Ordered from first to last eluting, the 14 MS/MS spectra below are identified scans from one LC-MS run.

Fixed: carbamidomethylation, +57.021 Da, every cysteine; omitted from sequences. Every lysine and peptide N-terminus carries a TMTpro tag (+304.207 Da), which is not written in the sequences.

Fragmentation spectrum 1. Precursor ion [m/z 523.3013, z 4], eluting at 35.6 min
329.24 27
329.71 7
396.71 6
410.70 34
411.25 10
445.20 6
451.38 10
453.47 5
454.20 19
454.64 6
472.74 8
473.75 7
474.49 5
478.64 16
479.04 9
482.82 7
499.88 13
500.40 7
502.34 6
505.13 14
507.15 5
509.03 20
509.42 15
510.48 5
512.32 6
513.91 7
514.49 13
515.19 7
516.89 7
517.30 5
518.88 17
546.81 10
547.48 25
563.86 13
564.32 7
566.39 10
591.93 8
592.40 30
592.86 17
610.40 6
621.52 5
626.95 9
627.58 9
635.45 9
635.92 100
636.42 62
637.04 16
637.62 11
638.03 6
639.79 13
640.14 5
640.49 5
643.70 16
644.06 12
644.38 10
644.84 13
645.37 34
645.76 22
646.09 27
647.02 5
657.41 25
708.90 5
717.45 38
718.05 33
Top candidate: SQHYSGQKDK, 0.99
Matched intensity: 33%
Marked peaks:
451.38 → y1
566.39 → y2
592.40 → y5 2+
635.92 → y6 2+
717.45 → y7 2+
657.41 → b3
329.24 → b3 2+
410.70 → b4 2+
454.20 → b5 2+
482.82 → b6 2+
546.81 → b7 2+
502.34 → b2-H2O

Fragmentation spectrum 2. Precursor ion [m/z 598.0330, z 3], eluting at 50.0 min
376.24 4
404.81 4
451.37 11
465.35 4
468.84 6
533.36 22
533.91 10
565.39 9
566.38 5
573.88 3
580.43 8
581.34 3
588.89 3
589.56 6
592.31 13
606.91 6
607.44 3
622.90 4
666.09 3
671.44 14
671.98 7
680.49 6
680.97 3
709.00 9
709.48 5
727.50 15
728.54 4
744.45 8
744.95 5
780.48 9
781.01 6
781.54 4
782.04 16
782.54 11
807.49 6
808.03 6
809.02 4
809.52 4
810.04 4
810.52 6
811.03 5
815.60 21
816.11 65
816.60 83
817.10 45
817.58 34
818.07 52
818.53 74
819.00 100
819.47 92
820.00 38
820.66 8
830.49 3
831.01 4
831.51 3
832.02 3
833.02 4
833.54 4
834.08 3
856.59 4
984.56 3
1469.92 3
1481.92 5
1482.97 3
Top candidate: AKQEFEK, 0.90
Matched intensity: 14%
Marked peaks:
451.37 → y1
580.43 → y2
727.50 → y3
856.59 → y4
984.56 → y5
709.00 → y6 2+
376.24 → b1
404.81 → b2 2+
468.84 → b3 2+
533.36 → b4 2+
606.91 → b5 2+
671.44 → b6 2+
780.48 → a2
592.31 → p-H2O 3+
581.34 → y2 iso1
728.54 → y3 iso1

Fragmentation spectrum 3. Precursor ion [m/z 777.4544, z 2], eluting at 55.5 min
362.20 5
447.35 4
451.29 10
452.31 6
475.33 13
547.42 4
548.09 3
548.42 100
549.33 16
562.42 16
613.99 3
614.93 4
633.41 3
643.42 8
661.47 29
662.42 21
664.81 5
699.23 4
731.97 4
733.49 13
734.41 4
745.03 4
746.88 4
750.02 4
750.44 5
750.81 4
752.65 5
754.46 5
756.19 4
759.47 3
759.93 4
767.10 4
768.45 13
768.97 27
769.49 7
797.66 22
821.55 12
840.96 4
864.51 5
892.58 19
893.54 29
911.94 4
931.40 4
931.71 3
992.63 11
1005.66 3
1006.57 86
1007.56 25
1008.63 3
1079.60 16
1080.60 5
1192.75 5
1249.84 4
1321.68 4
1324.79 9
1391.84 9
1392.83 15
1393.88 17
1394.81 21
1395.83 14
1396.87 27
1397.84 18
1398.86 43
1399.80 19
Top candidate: GLSVCANPK, 0.99
Matched intensity: 56%
Marked peaks:
451.29 → y1
548.42 → y2
662.42 → y3
733.49 → y4
893.54 → y5
992.63 → y6
1079.60 → y7
1192.75 → y8
362.20 → b1
475.33 → b2
562.42 → b3
661.47 → b4
821.55 → b5
892.58 → b6
1006.57 → b7
643.42 → b4-H2O
864.51 → a6
768.45 → p-H2O 2+
549.33 → y2 iso1
734.41 → y4 iso1
1007.56 → b7 iso1
1080.60 → y7 iso1

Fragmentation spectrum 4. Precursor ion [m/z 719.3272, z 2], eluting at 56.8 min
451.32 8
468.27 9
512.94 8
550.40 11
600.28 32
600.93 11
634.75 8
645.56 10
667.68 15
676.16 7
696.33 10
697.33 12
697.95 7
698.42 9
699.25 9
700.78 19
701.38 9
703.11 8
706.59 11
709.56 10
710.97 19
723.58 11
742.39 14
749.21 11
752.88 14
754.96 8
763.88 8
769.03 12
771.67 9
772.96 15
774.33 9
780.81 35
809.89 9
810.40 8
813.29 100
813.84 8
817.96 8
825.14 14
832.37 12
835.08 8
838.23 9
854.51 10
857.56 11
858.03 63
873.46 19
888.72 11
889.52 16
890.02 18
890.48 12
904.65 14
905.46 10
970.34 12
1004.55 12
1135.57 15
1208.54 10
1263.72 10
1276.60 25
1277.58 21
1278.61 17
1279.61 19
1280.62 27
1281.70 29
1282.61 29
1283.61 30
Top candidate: YCNMMMQR, 0.90
Matched intensity: 14%
Marked peaks:
696.33 → y5
810.40 → y6
970.34 → y7
468.27 → b1
742.39 → b3
873.46 → b4
1004.55 → b5
1135.57 → b6
1263.72 → b7
600.28 → a2

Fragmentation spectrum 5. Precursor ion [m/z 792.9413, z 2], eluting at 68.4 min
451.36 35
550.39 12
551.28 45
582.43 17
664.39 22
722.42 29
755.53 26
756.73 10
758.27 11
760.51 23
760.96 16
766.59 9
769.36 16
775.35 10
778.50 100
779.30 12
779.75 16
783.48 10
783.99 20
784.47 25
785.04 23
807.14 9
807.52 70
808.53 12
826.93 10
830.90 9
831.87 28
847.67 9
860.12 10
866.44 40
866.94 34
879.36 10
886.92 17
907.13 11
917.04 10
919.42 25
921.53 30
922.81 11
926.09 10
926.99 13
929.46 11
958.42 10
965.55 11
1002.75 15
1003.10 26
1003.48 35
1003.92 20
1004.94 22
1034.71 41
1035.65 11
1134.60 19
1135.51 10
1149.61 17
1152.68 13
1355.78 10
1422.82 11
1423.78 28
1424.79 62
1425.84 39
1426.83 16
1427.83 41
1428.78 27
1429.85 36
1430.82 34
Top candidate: MDLNPQMK, 0.99
Matched intensity: 36% | Source protein: ATP binding cassette subfamily A member 15 (F7DC57)
Marked peaks:
451.36 → y1
582.43 → y2
807.52 → y4
921.53 → y5
1034.71 → y6
1149.61 → y7
551.28 → b2
664.39 → b3
778.50 → b4
1003.48 → b6
1134.60 → b7
760.51 → b4-H2O
783.99 → p-H2O 2+
779.30 → b4 iso1
808.53 → y4 iso1
1035.65 → y6 iso1
1135.51 → b7 iso1

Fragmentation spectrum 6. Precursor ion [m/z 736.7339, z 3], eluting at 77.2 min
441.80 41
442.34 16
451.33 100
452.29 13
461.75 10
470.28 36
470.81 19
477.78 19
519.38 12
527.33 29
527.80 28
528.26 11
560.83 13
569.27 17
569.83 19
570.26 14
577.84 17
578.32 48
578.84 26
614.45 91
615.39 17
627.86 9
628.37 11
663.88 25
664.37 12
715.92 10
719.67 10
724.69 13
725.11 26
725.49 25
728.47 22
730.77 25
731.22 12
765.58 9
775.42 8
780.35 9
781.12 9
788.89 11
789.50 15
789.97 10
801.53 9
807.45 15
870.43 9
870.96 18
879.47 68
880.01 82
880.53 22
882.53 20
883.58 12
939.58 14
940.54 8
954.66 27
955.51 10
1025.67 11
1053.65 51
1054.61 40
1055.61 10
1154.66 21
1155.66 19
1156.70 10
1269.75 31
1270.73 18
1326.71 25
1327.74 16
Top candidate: LTGSSGFVTDGPGNYK, 0.99
Matched intensity: 59% | Source protein: Attractin (ATRN, F6X837)
Marked peaks:
451.33 → y1
614.45 → y2
728.47 → y3
882.53 → y5
441.80 → y5 2+
939.58 → y6
470.28 → y6 2+
1054.61 → y7
578.32 → y8 2+
627.86 → y9 2+
519.38 → b2
807.45 → b6
954.66 → b7
1053.65 → b8
527.33 → b8 2+
1154.66 → b9
577.84 → b9 2+
1269.75 → b10
1326.71 → b11
663.88 → b11 2+
879.47 → b15 2+
452.29 → y1 iso1
615.39 → y2 iso1
883.58 → y5 iso1
940.54 → y6 iso1
955.51 → b7 iso1
1055.61 → y7 iso1
1270.73 → b10 iso1
1327.74 → b11 iso1

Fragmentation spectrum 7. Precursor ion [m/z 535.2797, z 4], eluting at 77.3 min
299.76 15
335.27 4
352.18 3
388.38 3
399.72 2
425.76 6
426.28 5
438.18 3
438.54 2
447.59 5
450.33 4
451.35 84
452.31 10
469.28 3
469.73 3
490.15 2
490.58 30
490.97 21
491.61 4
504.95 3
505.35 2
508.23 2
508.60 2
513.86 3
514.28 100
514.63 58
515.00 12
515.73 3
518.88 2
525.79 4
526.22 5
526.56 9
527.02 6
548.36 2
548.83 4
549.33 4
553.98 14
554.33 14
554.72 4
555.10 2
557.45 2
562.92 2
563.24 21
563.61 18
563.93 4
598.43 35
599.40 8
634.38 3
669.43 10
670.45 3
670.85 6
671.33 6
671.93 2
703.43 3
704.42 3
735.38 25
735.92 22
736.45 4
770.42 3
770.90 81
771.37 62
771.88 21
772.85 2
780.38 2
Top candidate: EHWSHDPFEAFK, 0.98
Matched intensity: 48%
Marked peaks:
451.35 → y1
598.43 → y2
299.76 → y2 2+
669.43 → y3
735.38 → b9 2+
770.90 → b10 2+
514.28 → b10 3+
490.97 → b9 3+ or b5 2+
452.31 → y1 iso1
599.40 → y2 iso1
670.45 → y3 iso1

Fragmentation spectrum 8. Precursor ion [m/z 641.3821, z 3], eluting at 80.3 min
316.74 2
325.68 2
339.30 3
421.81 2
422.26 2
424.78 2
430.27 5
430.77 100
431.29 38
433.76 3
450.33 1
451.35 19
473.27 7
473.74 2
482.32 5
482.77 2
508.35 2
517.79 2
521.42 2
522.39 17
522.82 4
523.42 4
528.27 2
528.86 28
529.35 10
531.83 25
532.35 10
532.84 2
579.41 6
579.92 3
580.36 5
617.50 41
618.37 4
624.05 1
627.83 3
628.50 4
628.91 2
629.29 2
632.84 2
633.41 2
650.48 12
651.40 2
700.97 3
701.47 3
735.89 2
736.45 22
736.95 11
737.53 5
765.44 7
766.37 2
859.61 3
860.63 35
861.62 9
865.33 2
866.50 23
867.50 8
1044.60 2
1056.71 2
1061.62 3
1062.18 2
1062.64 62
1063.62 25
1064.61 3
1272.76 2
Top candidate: DPTFTPVPIQAK, 0.99
Matched intensity: 68% | Source protein: Angiotensinogen (AGT, G7MFR4)
Marked peaks:
451.35 → y1
522.39 → y2
650.48 → y3
860.63 → y5
430.77 → y5 2+
1056.71 → y7
528.86 → y7 2+
579.41 → y8 2+
765.44 → b4
866.50 → b5
482.32 → b6 2+
1062.64 → b7
531.83 → b7 2+
1272.76 → b9
700.97 → b10 2+
736.45 → b11 2+
473.27 → b6-H2O 2+
1044.60 → b7-H2O
522.82 → b7-H2O 2+
651.40 → y3 iso1
766.37 → b4 iso1
861.62 → y5 iso1
867.50 → b5 iso1
1063.62 → b7 iso1

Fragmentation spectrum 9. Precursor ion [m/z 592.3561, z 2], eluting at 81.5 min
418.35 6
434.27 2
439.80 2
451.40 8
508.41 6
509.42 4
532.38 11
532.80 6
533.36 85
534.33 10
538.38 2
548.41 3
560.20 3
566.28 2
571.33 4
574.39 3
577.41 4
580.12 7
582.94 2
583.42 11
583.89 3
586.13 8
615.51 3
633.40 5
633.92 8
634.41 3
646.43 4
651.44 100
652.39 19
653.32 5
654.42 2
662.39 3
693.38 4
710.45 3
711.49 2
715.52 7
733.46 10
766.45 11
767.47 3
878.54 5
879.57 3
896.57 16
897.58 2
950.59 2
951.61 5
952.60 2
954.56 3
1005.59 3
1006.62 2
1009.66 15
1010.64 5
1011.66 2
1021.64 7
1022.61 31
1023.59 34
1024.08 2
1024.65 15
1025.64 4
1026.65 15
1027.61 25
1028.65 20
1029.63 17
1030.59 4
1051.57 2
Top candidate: IDLSYLR, 0.99
Matched intensity: 53% | Source protein: Deaminated glutathione amidase (NIT1, F6WTF4)
Marked peaks:
451.40 → y3
538.38 → y4
651.44 → y5
766.45 → y6
418.35 → b1
533.36 → b2
646.43 → b3
733.46 → b4
896.57 → b5
1009.66 → b6
434.27 → y3-NH3
633.40 → y5-H2O
715.52 → b4-H2O
878.54 → b5-H2O
583.42 → p-H2O 2+
534.33 → b2 iso1
652.39 → y5 iso1
767.47 → y6 iso1
879.57 → b5-H2O iso1
897.58 → b5 iso1
1010.64 → b6 iso1

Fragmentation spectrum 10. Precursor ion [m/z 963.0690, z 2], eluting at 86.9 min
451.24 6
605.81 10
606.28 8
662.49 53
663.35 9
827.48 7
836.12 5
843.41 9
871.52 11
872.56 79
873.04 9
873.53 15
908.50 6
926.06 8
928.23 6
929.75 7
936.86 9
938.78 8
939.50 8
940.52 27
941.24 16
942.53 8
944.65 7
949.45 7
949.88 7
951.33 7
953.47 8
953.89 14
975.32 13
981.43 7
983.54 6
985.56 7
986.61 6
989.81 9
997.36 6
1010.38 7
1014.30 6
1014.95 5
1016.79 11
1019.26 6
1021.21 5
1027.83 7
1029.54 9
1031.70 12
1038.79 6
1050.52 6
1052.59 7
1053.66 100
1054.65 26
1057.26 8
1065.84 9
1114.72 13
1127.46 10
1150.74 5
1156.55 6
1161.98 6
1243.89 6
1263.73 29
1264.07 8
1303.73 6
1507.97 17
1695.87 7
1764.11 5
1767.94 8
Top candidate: ITYEEIPLPNK, 0.99
Matched intensity: 51%
Marked peaks:
451.24 → y1
662.49 → y3
872.56 → y5
985.56 → y6
1114.72 → y7
1243.89 → y8
1507.97 → y10
940.52 → b5
1053.66 → b6
1150.74 → b7
1263.73 → b8
953.89 → p-H2O 2+
663.35 → y3 iso1
986.61 → y6 iso1
1054.65 → b6 iso1

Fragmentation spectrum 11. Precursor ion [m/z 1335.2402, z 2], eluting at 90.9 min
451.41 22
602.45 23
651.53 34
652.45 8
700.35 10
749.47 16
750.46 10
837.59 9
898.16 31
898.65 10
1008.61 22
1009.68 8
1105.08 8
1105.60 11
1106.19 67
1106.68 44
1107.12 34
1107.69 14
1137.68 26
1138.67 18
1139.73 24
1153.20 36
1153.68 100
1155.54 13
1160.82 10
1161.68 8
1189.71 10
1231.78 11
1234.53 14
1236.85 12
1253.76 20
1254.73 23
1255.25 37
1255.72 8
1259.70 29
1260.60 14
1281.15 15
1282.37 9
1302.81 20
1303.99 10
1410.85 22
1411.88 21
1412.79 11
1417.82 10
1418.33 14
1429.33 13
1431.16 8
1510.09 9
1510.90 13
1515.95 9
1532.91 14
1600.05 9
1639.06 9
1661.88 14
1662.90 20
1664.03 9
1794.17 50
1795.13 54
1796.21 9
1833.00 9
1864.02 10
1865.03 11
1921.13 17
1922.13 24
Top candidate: SPIFGPQEVSSVEGNSVSIK, 0.99
Matched intensity: 37% | Source protein: Polymeric immunoglobulin receptor (PIGR, F6WY82)
Marked peaks:
451.41 → y1
651.53 → y3
837.59 → y5
1008.61 → y7
1137.68 → y8
1236.85 → y9
1410.85 → y11
1639.06 → y13
1864.02 → y15
1921.13 → y16
1139.73 → y19 2+
602.45 → b3
749.47 → b4
1160.82 → b8
1259.70 → b9
1532.91 → b12
1661.88 → b13
1833.00 → b15
1515.95 → b12-NH3
1231.78 → a9
652.45 → y3 iso1
1009.68 → y7 iso1
1138.67 → y8 iso1
1161.68 → b8 iso1
1260.60 → b9 iso1
1411.88 → y11 iso1
1865.03 → y15 iso1
1922.13 → y16 iso1

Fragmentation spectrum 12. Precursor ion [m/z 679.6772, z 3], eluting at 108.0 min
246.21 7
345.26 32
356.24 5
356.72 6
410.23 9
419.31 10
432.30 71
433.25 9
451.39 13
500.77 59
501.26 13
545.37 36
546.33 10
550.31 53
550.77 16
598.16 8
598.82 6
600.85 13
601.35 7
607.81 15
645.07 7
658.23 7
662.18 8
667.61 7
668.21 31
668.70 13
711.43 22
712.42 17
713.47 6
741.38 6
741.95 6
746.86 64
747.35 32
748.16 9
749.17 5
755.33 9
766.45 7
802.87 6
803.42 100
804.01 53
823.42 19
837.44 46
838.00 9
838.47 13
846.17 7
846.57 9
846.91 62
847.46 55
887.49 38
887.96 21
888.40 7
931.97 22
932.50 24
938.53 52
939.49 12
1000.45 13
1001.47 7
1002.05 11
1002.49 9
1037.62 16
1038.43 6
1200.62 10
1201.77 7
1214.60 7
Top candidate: EACTAYVDFMISVAR, 0.99
Matched intensity: 63% | Source protein: Neprilysin (MME, F7H3Y6)
Marked peaks:
246.21 → y2
345.26 → y3
432.30 → y4
545.37 → y5
823.42 → y7
938.53 → y8
1037.62 → y9
1200.62 → y10
600.85 → y10 2+
766.45 → b4
837.44 → b5
419.31 → b5 2+
1000.45 → b6
500.77 → b6 2+
550.31 → b7 2+
1214.60 → b8
607.81 → b8 2+
746.86 → b10 2+
803.42 → b11 2+
846.91 → b12 2+
931.97 → b14 2+
598.82 → b8-H2O 2+
838.00 → b12-H2O 2+
887.49 → b13-H2O 2+
433.25 → y4 iso1
546.33 → y5 iso1
939.49 → y8 iso1
1001.47 → b6 iso1
1038.43 → y9 iso1
1201.77 → y10 iso1

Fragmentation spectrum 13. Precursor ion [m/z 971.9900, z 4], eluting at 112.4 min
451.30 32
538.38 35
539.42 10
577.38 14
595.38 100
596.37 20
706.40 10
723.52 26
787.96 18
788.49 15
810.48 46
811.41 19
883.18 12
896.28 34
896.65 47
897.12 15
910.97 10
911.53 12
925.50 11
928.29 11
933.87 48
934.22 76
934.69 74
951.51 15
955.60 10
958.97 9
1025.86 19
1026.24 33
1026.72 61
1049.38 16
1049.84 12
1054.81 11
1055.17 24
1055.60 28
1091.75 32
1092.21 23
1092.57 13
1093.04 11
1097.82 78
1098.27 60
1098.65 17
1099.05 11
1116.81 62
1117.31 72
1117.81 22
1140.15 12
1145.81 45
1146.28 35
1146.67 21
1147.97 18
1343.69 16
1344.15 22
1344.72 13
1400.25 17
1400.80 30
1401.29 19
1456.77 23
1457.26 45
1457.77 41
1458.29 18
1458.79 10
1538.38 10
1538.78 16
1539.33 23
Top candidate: SPHWGSTYSVSVVETDYDHYALLYSQGSK, 0.90
Matched intensity: 39% | Source protein: Prostaglandin-H2 D-isomerase (PTGDS, F7EEW0)
Marked peaks:
451.30 → y1
538.38 → y2
595.38 → y3
723.52 → y4
810.48 → y5
910.97 → b14 2+
1343.69 → b21 2+
896.28 → b21 3+
1400.25 → b22 2+
933.87 → b22 3+
1538.38 → b24 2+
1026.24 → b24 3+
1055.17 → b25 3+
1116.81 → b27 3+
1145.81 → b28 3+
577.38 → y3-H2O
706.40 → y4-NH3
955.60 → y6-H2O
1097.82 → y16 2+ or b26 3+
539.42 → y2 iso1
596.37 → y3 iso1
811.41 → y5 iso1

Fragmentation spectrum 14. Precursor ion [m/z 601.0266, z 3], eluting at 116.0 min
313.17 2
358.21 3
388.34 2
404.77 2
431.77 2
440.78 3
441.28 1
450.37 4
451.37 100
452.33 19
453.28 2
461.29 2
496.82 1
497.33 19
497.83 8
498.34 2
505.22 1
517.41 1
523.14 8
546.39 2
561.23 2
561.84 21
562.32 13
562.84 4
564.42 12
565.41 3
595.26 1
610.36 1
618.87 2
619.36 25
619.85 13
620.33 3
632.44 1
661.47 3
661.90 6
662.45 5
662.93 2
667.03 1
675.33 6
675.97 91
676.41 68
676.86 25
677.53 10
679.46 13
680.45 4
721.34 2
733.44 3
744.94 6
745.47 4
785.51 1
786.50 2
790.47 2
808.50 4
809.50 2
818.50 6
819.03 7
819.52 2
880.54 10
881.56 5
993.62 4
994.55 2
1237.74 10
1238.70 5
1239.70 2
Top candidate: LVDTFLEDIK, 0.99
Matched intensity: 61% | Source protein: Alpha-1-antitrypsin (LOC701220, A0A5F8ANV5)
Marked peaks:
451.37 → y1
564.42 → y2
679.46 → y3
808.50 → y4
733.44 → b4
880.54 → b5
440.78 → b5 2+
993.62 → b6
497.33 → b6 2+
561.84 → b7 2+
1237.74 → b8
619.36 → b8 2+
675.97 → b9 2+
661.47 → y3-H2O
662.45 → y3-NH3
452.33 → y1 iso1
565.41 → y2 iso1
680.45 → y3 iso1
809.50 → y4 iso1
881.56 → b5 iso1
994.55 → b6 iso1
1238.70 → b8 iso1

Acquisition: Material from Macaca mulatta was analysed. Seminal fluid proteins digested on S-Trap micro with trypsin, labelled with TMTpro 18-plex in two plexes with pooled references; 2D reversed-phase fractionation (20 fractions), 140-min LC, Orbitrap Fusion SPS-MS3. Experimental condition: run type: fraction series; material: seminal fluid; mixed conditions: pre-THC, moderate THC, heavy THC and post-discontinuation samples plus pooled reference. The protein sample was treated with trypsin for digestion. The instrument used was Orbitrap Fusion. Fragments were measured at unit resolution, so match them within 0.5 m/z.